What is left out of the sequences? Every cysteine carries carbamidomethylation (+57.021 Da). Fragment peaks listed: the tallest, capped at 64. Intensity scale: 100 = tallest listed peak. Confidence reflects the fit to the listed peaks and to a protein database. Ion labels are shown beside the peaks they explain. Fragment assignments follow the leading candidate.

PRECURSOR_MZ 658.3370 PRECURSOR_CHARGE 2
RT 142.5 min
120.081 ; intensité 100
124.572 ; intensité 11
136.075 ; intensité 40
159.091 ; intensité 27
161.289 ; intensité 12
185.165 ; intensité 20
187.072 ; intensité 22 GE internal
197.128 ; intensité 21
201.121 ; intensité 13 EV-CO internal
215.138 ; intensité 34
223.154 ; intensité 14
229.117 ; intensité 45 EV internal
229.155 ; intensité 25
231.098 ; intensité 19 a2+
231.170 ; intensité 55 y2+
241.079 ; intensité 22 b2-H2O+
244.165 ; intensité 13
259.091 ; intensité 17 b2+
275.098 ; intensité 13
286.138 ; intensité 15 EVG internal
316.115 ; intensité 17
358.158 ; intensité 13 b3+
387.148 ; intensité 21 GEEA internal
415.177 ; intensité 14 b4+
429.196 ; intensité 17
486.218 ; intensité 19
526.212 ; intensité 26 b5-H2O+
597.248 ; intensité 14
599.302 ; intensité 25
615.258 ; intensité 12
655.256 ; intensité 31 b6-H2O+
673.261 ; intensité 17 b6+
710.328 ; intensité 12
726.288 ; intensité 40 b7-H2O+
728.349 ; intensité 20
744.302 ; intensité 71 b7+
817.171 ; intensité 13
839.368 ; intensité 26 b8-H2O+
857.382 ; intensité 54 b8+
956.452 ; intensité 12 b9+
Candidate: EEVGEEAIVELV (confidence 0.99)
Formula: C57H94N12O23
Theoretical neutral mass: 1314.6555 Da
Precursor error: +3.0 ppm
Matched intensity: 53%
Bond coverage: 8 of 11
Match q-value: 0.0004
Protein's organism: Homo sapiens
Precursor neutral mass: 1314.659 Da
Residues whose order the peaks leave open: L11-V12

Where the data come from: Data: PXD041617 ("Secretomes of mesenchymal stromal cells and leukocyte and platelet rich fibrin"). Taxonomy: Homo sapiens. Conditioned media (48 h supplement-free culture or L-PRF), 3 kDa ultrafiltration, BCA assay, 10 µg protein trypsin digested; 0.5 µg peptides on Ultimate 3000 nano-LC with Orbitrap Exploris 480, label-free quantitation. Sample details: material: L-PRF conditioned medium; extract: conditioned medium, 3 kDa ultrafiltration. The protease here was trypsin. Fragmentation mode: HCD.